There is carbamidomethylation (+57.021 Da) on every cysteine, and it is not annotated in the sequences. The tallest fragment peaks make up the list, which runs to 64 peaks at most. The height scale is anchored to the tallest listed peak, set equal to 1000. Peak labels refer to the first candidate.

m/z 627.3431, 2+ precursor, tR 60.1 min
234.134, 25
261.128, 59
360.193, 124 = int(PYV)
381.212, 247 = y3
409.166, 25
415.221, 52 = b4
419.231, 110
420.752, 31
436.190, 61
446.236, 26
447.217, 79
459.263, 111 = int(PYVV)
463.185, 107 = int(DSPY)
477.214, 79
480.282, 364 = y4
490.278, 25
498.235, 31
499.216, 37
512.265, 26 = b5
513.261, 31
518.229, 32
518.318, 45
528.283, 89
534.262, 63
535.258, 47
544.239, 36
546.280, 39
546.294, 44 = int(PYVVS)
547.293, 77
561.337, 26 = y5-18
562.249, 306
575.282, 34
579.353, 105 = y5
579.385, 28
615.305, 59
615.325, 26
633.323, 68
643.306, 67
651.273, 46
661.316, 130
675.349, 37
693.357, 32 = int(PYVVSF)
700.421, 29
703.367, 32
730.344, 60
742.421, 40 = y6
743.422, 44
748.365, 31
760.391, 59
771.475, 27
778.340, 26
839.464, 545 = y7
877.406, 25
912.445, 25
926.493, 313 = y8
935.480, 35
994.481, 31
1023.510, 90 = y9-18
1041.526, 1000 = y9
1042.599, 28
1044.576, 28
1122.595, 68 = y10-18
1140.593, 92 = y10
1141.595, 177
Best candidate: IVDSPYVVSFK, probability 99%
Calculated monoisotopic mass: 1252.6703 Da
Share of listed intensity explained: 57%
Source protein: Complement component c3b, tandem duplicate 2 (LOC116065646, A0A8C9XMR8)
Location: 369-379

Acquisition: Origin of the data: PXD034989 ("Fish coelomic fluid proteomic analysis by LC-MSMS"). Whole fluids stacked on NuPAGE gel and in-gel trypsin digested; HPLC fractions digested in solution. nanoLC on Aurora C18 column with 120 min (fluids) or 40 min (fractions) gradient, timsTOF Pro PASEF DDA. The protease here was trypsin. Instrument = timsTOF Pro.